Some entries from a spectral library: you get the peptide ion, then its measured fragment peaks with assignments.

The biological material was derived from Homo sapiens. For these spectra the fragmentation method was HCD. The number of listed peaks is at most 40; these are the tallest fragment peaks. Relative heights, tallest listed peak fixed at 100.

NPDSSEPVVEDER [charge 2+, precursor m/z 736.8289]
175.118 5 [y1+]
195.076 8 [b2-NH3+]
212.103 15 [b2+]
245.076 7 [internal-ED]
284.009 16
292.092 11
300.119 5 [internal-PDS]
304.162 26 [y2+]
309.118 7 [b3-H2O+]
310.104 8 [b3-NH3+]
313.025 35
315.038 4
327.129 5 [b3+]
397.134 7 [b4-NH3+]
414.162 7 [b4+]
419.188 5 [y3+]
422.212 6 [y7++]
466.156 10
484.170 3 [b5-NH3+]
496.995 10
498.180 5
509.992 5
516.193 7 [internal-PDSSE]
548.232 13 [y4+]
590.902 8
595.200 6
612.226 10 [b6-H2O+]
613.219 6
630.230 10 [b6+]
647.302 14 [y5+]
679.809 11 [y12++]
728.317 6 [parent-NH3++]
843.420 100 [y7+]
915.371 11
954.446 5 [y8-H2O+]
972.462 16 [y8+]
1059.498 18 [y9+]
1111.502 7
1146.529 27 [y10+]
1261.566 11 [y11+]
Estimated confidence: near certain

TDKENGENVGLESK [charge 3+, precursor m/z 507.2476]
129.067 4
129.103 27 [y1-H2O+]
130.087 5 [y1-NH3+]
143.119 8 [internal-GL-CO]
147.114 7 [y1+]
171.078 10
171.114 8 [internal-GL]
186.125 9 [internal-NV-CO]
187.072 7 [internal-GE]
189.088 6 [a2+]
199.073 4 [b2-H2O+]
214.121 5 [internal-NV]
216.136 14 [y2-H2O+]
217.083 12 [b2+]
226.120 5
234.146 50 [y2+]
300.158 4 [internal-GLE]
301.117 4 [internal-ENG]
327.168 6 [b3-H2O+]
345.179 29 [b3+]
363.190 10 [y3+]
474.223 4 [b4+]
476.275 12 [y4+]
515.287 5 [y5-H2O+]
533.296 100 [y5+]
558.257 6
610.252 4
628.264 4 [b6-NH3+]
632.364 17 [y6+]
645.287 5 [b6+]
655.271 4
656.264 4
672.300 6
673.292 5
729.387 7 [y7-NH3+]
746.410 19 [y7+]
774.330 6 [b7+]
854.324 4
871.342 7 [b8-NH3+]
888.373 10 [b8+]
Estimated confidence: near certain

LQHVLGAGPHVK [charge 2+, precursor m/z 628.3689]
129.103 16 [y1-H2O+]
131.118 24
147.113 18 [y1+]
209.140 44 [internal-HV-CO]
223.156 12
225.124 15 [b2-NH3+]
237.135 47 [internal-HV]
242.150 17 [b2+]
246.182 13 [y2+]
249.099 17
251.151 14
317.219 12
332.209 13
333.189 13 [y7++]
344.173 11
357.251 13
361.200 21 [b3-H2O+]
379.210 93 [b3+]
385.210 27
393.190 13
414.272 15
478.278 22 [b4+]
480.295 15 [y4+]
505.290 11
507.797 29 [y10++]
519.270 14
533.285 17
537.317 25 [y5+]
586.348 14
604.359 22
608.351 15 [y6+]
611.354 25
612.336 45
630.340 21
632.353 33
665.375 60 [y7+]
776.442 13 [b8+]
778.459 100 [y8+]
877.528 51 [y9+]
1014.587 33 [y10+]
Estimated confidence: near certain